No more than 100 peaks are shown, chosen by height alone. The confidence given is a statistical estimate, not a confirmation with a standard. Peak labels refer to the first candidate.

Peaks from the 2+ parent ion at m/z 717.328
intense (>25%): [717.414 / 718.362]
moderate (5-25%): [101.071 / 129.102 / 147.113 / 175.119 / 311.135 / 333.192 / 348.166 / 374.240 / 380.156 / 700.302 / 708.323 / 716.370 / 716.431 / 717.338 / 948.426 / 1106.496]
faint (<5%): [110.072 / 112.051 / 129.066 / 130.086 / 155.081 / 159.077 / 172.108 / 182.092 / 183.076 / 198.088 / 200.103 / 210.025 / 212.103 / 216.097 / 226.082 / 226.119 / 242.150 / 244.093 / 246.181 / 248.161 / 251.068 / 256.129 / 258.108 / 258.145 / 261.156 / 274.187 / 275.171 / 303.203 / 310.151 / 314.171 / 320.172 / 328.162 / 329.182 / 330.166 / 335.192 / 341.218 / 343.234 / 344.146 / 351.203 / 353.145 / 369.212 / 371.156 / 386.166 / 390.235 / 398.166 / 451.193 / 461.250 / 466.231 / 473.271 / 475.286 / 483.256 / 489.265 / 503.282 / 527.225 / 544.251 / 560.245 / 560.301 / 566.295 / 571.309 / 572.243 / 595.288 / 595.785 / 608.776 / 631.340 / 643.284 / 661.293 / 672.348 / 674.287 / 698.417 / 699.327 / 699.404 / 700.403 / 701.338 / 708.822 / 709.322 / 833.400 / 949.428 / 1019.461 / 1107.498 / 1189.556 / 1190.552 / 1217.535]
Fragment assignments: 708.323: p-H2O++; 948.426: y10; 311.135: b3-NH3; 374.240: y4; 1106.496: y12; 101.071: a1; 129.102: y1-H2O; 147.113: y1; 200.103: b2; 708.822: p-H2O++ 13C; 833.400: y9; 1019.461: y11; 182.092: b2-H2O; 172.108: a2; 183.076: b2-NH3; 328.162: b3; 489.265: y5; 258.108: internal AAD; 303.203: y3; 949.428: y10 13C; 631.340: y7; 246.181: y2; 130.086: y1-NH3; 560.301: y6; 398.166: b4-NH3; 1217.535: y13-NH3; 244.093: internal DAG; 1107.498: y12 13C; 608.776: y13-H2O++; 310.151: b3-H2O; 709.322: p-H2O++ 13C2
Candidate: QAQSADDSAADAGVK
Confidence in the match: secure, 99%
Molecular formula: C56H92N18O26 | Monoisotopic mass: 1432.6430 Da | Explained intensity: 26% | Bonds covered: 12 of 14 | Protein: Actin-related protein 2/3 complex subunit (PLOB_00043418, A0ABN8PHK3) | Organism: Porites lobata

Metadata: This sample is of Porites lobata origin. Sample details: material: coral fragment; extract: host S9 post-mitochondrial protein fraction, tryptic digest. Digestion: trypsin. For these measurements the instrument was Q Exactive and fragmentation was done by HCD.